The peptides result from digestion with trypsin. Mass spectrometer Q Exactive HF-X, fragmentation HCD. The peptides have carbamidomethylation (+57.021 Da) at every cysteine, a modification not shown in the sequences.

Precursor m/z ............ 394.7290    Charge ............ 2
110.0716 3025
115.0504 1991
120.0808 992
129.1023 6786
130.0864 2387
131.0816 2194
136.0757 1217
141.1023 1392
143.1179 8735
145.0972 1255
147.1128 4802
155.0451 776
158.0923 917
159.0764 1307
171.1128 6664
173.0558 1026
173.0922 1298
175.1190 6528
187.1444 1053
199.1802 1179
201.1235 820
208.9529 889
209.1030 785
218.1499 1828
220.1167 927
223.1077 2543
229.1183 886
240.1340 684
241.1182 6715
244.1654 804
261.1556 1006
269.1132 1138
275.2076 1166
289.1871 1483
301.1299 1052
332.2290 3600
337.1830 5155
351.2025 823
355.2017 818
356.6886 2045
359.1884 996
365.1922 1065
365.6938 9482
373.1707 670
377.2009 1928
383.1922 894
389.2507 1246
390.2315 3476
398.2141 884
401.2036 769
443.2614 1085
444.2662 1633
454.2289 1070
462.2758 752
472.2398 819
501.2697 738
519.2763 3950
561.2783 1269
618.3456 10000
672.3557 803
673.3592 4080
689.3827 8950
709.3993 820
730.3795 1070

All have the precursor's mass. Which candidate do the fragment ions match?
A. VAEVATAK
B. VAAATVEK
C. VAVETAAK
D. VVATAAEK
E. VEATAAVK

C, that is, VAVETAAK. Matched b and y ions by option: 6 for A, 4 for B, 8 for C, 3 for D and 5 for E.

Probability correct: 99%
Fragment ions:
y1 147.1128
y2 218.1499
y3 289.1871
y4 390.2315
y5 519.2763
y6 618.3456
y7 689.3827
b2 171.1128
y1-H2O 129.1023
y1-NH3 130.0864
y2-NH3 201.1235
y5-H2O 501.2697
y7-NH3 672.3557
a2 143.1179
int. ETAA 373.1707
int. AVET 401.2036